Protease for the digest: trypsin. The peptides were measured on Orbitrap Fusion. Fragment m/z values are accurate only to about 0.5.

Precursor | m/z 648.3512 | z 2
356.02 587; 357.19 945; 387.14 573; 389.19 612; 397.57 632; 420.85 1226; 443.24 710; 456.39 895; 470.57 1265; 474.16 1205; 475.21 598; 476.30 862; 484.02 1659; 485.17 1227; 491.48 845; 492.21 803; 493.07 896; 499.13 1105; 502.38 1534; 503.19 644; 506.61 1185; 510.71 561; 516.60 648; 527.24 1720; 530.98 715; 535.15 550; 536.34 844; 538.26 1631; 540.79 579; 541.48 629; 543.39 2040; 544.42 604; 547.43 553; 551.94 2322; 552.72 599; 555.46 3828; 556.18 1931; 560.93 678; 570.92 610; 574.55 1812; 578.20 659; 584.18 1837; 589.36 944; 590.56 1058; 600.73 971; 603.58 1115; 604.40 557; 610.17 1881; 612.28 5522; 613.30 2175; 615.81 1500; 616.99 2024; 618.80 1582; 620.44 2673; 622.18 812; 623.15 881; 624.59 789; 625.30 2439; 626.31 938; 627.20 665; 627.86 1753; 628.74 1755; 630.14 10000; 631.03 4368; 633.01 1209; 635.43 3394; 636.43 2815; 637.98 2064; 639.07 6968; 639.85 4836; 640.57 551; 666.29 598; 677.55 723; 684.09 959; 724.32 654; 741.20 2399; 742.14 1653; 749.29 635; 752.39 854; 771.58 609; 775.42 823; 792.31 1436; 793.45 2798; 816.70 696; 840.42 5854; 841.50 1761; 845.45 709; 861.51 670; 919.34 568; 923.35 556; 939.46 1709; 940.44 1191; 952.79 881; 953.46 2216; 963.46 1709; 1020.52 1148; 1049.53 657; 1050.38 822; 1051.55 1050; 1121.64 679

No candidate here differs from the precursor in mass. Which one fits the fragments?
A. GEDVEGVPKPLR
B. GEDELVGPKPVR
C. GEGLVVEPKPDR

C: GEGLVVEPKPDR. Ion types: b and y; matched: 5 for A, 6 for B and 14 for C.

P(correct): 0.98
Matched peaks: b4 = 357.19; y3 = 387.14; y7²⁺ = 420.85; b5 = 456.39; y10²⁺ or b6 = 555.46; y5 = 612.28; y5 13C = 613.30; precursor-H2O²⁺ = 639.07; b7-H2O = 666.29; y6-NH3 = 724.32; y6 = 741.20; y7 = 840.42; y7 13C = 841.50; y8 = 939.46; y8 13C = 940.44; b11 = 1121.64